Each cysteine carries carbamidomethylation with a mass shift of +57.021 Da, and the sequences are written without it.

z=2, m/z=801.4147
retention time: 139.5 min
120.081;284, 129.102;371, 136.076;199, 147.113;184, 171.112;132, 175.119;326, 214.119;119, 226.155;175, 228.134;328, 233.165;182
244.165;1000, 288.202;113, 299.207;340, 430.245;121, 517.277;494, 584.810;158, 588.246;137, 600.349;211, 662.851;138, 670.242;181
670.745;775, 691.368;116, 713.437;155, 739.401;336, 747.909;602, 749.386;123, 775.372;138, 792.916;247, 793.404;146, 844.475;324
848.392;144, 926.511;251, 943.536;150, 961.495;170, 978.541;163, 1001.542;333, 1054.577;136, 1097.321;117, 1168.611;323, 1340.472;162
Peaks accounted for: 175.119 [y(1)], 844.475 [y(8)], 926.511 [y(9)-NH3], 600.349 [y(6)], 713.437 [y(7)], 943.536 [y(9)], 588.246 [b(6)]
Best candidate: IACGADAVMIGSPIAR
Conf.: 0.45
Could also be: LACGADAVMIGSPIAR [0.45]

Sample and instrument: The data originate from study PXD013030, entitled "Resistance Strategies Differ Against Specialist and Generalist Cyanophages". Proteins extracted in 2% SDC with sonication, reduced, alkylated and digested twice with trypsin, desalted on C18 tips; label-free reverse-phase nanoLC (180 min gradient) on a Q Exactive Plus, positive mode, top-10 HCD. Sample conditions: organism: Synechococcus; treatment: cyanophage infection. Digested with trypsin. Fragmentation mode: HCD.